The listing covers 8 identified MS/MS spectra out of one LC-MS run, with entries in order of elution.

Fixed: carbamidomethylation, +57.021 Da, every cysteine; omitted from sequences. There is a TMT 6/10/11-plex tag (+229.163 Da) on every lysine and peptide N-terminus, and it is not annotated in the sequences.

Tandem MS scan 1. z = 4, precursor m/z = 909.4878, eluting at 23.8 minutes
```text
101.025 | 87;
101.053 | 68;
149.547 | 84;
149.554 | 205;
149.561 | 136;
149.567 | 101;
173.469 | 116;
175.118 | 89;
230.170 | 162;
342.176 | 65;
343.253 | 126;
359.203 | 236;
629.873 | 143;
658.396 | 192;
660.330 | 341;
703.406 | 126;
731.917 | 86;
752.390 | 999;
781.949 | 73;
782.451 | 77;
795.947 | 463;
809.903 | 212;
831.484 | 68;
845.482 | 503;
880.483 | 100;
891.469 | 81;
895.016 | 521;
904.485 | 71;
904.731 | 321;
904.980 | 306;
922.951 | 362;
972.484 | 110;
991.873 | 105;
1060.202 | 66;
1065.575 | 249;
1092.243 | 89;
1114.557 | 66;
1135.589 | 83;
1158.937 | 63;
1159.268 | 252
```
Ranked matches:
1. IISDKNEFGQVVPEN(+0.98)GQKWDATEPSR at M+2 (0.90)
Organism: Chaetomium thermophilum
Precursor neutral mass: 3633.922 Da (M+2 peak)
Fragment assignments: 175.118 (y1); 230.170 (cleaved tag); 342.176 (y3-NH3); 343.253 (b1); 359.203 (y3); 629.873 (b7^2); 658.396 (b4); 660.330 (y6); 703.406 (b8^2); 731.917 (b9^2); 752.390 (y11^2); 795.947 (b10^2); 809.903 (y12^2); 845.482 (b11^2); 895.016 (b12^2); 904.485 (p-H2O^4); 904.731 (p-NH3^4); 904.980 (p-NH3^4 M+1); 922.951 (y14^2); 972.484 (y15^2); 991.873 (b20^3); 1065.575 (b15^2); 1092.243 (b23^3); 1114.557 (y18^2)

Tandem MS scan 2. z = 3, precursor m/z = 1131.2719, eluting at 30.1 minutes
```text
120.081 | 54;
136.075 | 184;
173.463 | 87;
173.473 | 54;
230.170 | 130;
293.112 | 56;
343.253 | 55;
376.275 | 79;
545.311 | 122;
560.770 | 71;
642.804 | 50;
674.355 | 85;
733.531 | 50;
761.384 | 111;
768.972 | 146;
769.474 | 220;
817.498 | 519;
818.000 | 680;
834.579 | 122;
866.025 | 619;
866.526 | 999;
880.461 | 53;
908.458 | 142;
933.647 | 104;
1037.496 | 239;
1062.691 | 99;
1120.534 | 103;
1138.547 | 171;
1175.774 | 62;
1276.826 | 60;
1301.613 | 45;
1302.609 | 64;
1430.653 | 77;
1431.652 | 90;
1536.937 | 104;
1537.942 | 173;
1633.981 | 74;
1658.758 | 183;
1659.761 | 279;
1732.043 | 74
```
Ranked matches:
1. LSDESFETYELDPPPYTLEVTKK at M+3 (0.99)
Organism: Chaetomium thermophilum
Precursor neutral mass: 3390.794 Da (M+3 peak)
Fragment assignments: 120.081 (immonium F); 136.075 (immonium Y); 230.170 (cleaved tag); 293.112 (int YE); 343.253 (b1); 376.275 (y1); 545.311 (b3); 674.355 (b4); 733.531 (y2); 761.384 (b5); 768.972 (y9^2); 769.474 (y9^2 M+1); 817.498 (y10^2); 818.000 (y10^2 M+1); 834.579 (y3); 866.025 (y11^2); 866.526 (y11^2 M+1); 880.461 (a6); 908.458 (b6); 933.647 (y4); 1037.496 (b7); 1062.691 (y5); 1120.534 (b8-H2O); 1138.547 (b8); 1175.774 (y6); 1276.826 (y7); 1301.613 (b9); 1302.609 (b9 M+1); 1430.653 (b10); 1431.652 (b10 M+1); 1536.937 (y9); 1537.942 (y9 M+1); 1633.981 (y10); 1658.758 (b12); 1659.761 (b12 M+1)

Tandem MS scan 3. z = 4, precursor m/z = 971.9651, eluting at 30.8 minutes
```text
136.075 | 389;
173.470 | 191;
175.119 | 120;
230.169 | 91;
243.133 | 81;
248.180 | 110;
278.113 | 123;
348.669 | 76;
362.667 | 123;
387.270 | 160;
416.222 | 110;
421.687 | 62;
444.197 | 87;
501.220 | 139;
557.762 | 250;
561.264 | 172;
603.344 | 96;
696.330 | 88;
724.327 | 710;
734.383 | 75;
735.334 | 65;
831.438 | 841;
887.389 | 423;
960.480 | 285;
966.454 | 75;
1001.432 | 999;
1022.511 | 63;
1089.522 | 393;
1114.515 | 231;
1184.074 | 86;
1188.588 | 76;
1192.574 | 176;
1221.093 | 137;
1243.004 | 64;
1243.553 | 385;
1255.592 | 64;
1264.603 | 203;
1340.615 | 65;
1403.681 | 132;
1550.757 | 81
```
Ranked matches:
1. GCNYYNIEISGPGADLHSGVFGGTVEEPMTDLVR at M+1 (0.99)
Organism: Chaetomium thermophilum
Precursor neutral mass: 3883.831 Da (M+1 peak)
Fragment assignments: 136.075 (immonium Y); 175.119 (y1); 230.169 (cleaved tag); 243.133 (int IE); 278.113 (int NY); 387.270 (y3); 416.222 (y7^2); 561.264 (b3); 603.344 (y5); 696.330 (a4); 724.327 (b4); 734.383 (y6); 831.438 (y7); 887.389 (b5); 960.480 (y8); 1001.432 (b6); 1022.511 (y19^2); 1089.522 (y9); 1114.515 (b7); 1184.074 (y23-NH3^2); 1188.588 (y10); 1192.574 (y23^2); 1221.093 (y24^2); 1243.553 (b8); 1255.592 (y25-H2O^2); 1264.603 (y25^2); 1403.681 (y13); 1550.757 (y14)

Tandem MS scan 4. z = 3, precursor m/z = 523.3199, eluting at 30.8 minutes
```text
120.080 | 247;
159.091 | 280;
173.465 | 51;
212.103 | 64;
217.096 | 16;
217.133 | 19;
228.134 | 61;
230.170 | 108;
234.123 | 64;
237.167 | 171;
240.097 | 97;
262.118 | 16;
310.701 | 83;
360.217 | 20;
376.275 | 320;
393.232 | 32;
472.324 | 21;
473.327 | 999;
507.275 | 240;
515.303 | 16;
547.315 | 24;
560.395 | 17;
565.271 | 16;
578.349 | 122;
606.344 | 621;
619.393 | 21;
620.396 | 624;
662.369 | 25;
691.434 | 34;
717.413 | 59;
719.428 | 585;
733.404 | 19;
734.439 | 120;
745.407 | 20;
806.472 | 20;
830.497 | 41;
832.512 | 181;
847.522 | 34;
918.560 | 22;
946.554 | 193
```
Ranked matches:
1. YNVLINFPK at M+2 (0.99)
Organism: Chaetomium thermophilum
Precursor neutral mass: 1566.938 Da (M+2 peak)
Fragment assignments: 120.080 (immonium F); 228.134 (int IN); 230.170 (cleaved tag); 234.123 (int NF-CO); 237.167 (y2^2); 262.118 (int NF); 310.701 (y3^2); 376.275 (y1); 393.232 (b1); 473.327 (y2); 507.275 (b2); 578.349 (a3); 606.344 (b3); 620.396 (y3); 691.434 (a4); 717.413 (y4-NH3); 719.428 (b4); 734.439 (y4); 830.497 (y5-NH3); 832.512 (b5); 847.522 (y5); 918.560 (a6); 946.554 (b6)

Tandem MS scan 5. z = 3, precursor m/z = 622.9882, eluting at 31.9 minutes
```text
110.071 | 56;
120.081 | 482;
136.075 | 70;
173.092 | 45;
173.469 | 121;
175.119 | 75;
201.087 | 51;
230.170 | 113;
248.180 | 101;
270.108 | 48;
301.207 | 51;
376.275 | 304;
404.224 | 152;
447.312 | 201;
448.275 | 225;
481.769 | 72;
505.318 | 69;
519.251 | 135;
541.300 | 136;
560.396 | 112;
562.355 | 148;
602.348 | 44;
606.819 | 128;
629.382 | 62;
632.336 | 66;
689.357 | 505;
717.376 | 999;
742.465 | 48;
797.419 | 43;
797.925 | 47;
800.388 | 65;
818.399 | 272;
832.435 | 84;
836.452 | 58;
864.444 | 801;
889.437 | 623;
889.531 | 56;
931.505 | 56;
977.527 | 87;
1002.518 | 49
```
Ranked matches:
1. AFPGDFIAEGLDQTR at M+1 (0.99)
Organism: Chaetomium thermophilum
Precursor neutral mass: 1865.943 Da (M+1 peak)
Fragment assignments: 120.081 (immonium F); 173.092 (int AE-CO); 175.119 (y1); 201.087 (int AE); 230.170 (cleaved tag); 270.108 (int PGD); 301.207 (b1); 404.224 (y3); 448.275 (b2); 519.251 (y4); 602.348 (b4); 632.336 (y5); 689.357 (y6); 717.376 (b5); 800.388 (y7-H2O); 818.399 (y7); 836.452 (a6); 864.444 (b6); 889.437 (y8); 977.527 (b7); 1002.518 (y9)

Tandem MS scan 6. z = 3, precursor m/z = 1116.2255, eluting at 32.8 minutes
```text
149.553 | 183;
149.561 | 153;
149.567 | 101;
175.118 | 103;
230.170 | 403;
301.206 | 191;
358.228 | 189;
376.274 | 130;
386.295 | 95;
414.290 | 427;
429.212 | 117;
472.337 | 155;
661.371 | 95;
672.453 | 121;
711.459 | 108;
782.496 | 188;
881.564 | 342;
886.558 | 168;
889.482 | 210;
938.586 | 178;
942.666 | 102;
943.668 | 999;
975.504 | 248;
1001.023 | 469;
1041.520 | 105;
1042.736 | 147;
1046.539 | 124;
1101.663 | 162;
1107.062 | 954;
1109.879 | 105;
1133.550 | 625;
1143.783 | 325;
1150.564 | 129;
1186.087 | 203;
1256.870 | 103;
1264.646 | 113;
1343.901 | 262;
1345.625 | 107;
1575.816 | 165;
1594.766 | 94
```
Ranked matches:
1. QTTTLDEDPDSYKEFAAPFWEQLR at M+1 (0.90)
Organism: Chaetomium thermophilum
Precursor neutral mass: 3345.655 Da (M+1 peak)
Fragment assignments: 175.118 (y1); 230.170 (cleaved tag); 358.228 (b1); 661.371 (b4); 889.482 (b6); 975.504 (y7); 1001.023 (y14^2); 1041.520 (b14^2); 1046.539 (y8); 1107.062 (y16^2); 1109.879 (p-H2O^3); 1133.550 (b8); 1150.564 (b16^2); 1186.087 (b17^2); 1264.646 (y10); 1345.625 (b10)

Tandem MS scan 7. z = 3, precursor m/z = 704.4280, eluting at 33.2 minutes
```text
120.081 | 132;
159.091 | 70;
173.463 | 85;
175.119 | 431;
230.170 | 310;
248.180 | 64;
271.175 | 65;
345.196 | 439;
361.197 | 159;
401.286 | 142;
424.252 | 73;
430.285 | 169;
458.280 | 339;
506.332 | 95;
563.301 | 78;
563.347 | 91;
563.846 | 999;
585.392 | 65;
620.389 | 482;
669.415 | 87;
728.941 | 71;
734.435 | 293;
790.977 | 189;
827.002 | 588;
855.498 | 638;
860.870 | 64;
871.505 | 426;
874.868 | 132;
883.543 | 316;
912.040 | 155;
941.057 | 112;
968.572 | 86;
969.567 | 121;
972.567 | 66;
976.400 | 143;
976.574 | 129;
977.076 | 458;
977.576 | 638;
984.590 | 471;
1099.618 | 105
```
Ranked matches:
1. DIPVKDLPMLEILR at M+1 (0.99)
Organism: Chaetomium thermophilum
Precursor neutral mass: 2110.262 Da (M+1 peak)
Fragment assignments: 175.119 (y1); 230.170 (cleaved tag); 271.175 (y2-NH3); 345.196 (b1); 401.286 (y3); 430.285 (a2); 458.280 (b2); 506.332 (b5^2); 563.846 (b6^2); 620.389 (b7^2); 669.415 (int PVKD); 728.941 (y10^2); 734.435 (b9^2); 790.977 (b10^2); 827.002 (y12^2); 855.498 (b11^2); 871.505 (y7); 883.543 (y13^2); 912.040 (b12^2); 984.590 (y8); 1099.618 (y9)

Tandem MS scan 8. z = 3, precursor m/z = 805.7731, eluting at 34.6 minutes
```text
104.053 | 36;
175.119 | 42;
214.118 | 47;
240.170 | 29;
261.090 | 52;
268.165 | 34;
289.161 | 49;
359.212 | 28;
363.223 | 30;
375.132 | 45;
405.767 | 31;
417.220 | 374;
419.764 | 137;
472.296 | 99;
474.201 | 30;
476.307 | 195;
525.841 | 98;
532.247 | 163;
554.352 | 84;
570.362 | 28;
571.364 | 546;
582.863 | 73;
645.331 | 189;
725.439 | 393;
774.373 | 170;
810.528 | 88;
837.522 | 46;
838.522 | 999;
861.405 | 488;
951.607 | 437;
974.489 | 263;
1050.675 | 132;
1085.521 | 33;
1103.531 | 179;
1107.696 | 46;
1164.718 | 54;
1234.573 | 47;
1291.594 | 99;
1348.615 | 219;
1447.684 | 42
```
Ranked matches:
1. EIVPGLIVGGM(+15.99)ELSEIDGANR at M+1 (0.90)
Organism: Chaetomium thermophilum
Precursor neutral mass: 2414.297 Da (M+1 peak)
Fragment assignments: 104.053 (immonium M); 175.119 (y1); 214.118 (int VGG); 268.165 (int PGL); 289.161 (y2); 359.212 (b1); 417.220 (y4); 472.296 (b2); 532.247 (y5); 571.364 (b3); 645.331 (y6); 725.439 (b5); 774.373 (y7); 810.528 (a6); 838.522 (b6); 861.405 (y8); 951.607 (b7); 974.489 (y9); 1050.675 (b8); 1085.521 (y10-H2O); 1103.531 (y10); 1107.696 (b9); 1164.718 (b10)

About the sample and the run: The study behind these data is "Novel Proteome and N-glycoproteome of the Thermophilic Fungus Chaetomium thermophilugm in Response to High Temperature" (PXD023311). Source species: Thermochaetoides thermophila. The sample: strain: CGMCC 3.17990; material: mycelium; medium: CCM medium; time: 3 days growth; temperature: 30, 50 and 55 °C mixed in one TMT set; fraction: 15. Proteolysis was carried out with trypsin. The instrument in this experiment was Q Exactive Plus; ions were fragmented by HCD.